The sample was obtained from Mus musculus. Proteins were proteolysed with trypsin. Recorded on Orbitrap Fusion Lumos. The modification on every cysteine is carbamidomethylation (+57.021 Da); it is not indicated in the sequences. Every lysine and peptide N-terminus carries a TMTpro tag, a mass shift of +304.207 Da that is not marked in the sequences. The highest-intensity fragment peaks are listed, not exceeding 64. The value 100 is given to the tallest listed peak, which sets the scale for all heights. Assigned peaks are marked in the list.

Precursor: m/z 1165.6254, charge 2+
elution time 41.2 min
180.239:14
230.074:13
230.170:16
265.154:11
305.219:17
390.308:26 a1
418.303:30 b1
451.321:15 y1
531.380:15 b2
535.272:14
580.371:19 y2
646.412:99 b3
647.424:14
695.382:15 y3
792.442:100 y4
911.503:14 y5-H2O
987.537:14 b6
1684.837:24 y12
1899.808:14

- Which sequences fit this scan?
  {"LLDPEDISVDHPDEK": 0.99}

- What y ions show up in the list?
  y1, y2, y3, y4 and y12.

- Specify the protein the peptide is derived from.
  Spectrin beta chain, non-erythrocytic 1 (Sptbn1, Q62261), residues 250 to 264.

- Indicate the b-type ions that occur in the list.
  b1, b2, b3 and b6.